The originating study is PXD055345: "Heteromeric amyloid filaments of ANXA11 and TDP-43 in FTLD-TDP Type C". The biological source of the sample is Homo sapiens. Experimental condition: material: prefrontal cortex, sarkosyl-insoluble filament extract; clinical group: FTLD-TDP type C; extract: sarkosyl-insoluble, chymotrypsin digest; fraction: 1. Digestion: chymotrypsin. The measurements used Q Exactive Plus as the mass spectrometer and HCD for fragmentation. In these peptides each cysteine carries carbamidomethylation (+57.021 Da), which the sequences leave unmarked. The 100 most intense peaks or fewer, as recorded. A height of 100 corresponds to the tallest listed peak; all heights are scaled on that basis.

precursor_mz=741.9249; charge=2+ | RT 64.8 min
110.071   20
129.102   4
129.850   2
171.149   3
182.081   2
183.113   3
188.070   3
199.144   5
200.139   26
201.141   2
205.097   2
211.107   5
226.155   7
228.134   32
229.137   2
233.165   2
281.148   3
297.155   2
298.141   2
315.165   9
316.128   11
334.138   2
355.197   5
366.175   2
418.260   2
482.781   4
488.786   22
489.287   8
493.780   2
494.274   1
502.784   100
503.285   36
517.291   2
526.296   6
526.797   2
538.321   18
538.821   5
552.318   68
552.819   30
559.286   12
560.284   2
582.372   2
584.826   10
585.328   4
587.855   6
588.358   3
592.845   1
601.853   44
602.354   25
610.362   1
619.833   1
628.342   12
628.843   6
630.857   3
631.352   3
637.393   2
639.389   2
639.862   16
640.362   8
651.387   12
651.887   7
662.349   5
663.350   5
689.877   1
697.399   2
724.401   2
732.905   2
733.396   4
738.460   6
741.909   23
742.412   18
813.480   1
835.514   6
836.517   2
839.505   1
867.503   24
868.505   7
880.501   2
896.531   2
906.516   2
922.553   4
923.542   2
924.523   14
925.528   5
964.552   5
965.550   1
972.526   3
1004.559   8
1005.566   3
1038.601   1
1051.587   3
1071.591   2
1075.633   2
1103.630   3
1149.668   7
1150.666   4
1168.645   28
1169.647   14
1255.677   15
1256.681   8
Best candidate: LARQIGVEHVVVY, probability 99%
Modifications: none
Chemical formula: C68H111N19O18
Monoisotopic mass: 1481.8354 Da
Precursor mass error: -0.1 ppm
Share of listed intensity explained: 47%
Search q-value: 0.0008
Protein: Elongation factor Tu, mitochondrial (TUFM, P49411)
Protein positions: 170-182
Measured neutral mass: 1481.835 Da
Annotated peaks:
- 502.784: b9^2+
- 552.318: b10^2+
- 601.853: b11^2+
- 503.285: b9^2+ iso1
- 552.819: b10^2+ iso1
- 602.354: b11^2+ iso1
- 867.503: b8
- 110.071: imm. H
- 651.387: b12^2+
- 1004.559: b9
- 868.505: b8 iso1
- 651.887: b12^2+ iso1
- 738.460: b7
- 199.144: internal-VV
- 1103.630: b10
- 281.148: y2
- 1005.566: b9 iso1
- 171.149: internal-VV-CO
- 639.389: b6
- 582.372: b5
- 366.175: internal-VEH
- 493.780: b9-H2O^2+
- 182.081: y1
- 1075.633: a10
- 592.845: b11-H2O^2+
- 839.505: a8
- 494.274: b9-NH3^2+
Apparently also in the isolation window: NLSPVGRVTPKEW, charge 2, m/z 741.90; its peaks: y1 205.097, b2 228.134, b3 315.165, y2 334.138, y4 559.286, b9 924.523, y8 972.526, y9 1071.591, b11 1149.668, y10 1168.645, y11 1255.677